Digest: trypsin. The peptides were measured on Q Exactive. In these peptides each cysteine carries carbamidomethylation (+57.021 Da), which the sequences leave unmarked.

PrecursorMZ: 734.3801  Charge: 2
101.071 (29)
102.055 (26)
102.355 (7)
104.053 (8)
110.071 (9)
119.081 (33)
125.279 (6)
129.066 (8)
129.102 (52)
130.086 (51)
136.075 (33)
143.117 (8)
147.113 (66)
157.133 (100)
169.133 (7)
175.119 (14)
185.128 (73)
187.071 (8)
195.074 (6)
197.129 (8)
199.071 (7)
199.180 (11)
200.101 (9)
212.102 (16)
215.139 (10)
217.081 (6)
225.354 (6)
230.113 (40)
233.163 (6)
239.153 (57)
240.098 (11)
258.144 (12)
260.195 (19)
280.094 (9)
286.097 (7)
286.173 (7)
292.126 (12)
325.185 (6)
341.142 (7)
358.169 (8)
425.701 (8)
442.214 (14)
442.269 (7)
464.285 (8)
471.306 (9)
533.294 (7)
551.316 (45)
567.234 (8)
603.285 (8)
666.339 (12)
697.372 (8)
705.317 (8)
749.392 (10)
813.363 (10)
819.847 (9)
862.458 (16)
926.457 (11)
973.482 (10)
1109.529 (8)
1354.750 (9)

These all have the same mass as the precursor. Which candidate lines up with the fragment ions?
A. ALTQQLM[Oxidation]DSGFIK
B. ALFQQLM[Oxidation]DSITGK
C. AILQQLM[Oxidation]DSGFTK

A; ALTQQLM[Oxidation]DSGFIK. The b and y ions that match come to 8 for A, 2 for B and 2 for C.

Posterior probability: 99%
Peak identities: 157.133: a2, 185.128: b2, 147.113: y1, 129.102: y1-H2O, 130.086: y1-NH3, 551.316: y5, 101.071: imm Q, 260.195: y2, 862.458: y8-CH4SO, 666.339: y6, 292.126: internal SGF, 926.457: y8, 813.363: y7, 464.285: y4, 358.169: internal TQQ, 104.053: imm M, 286.173: b3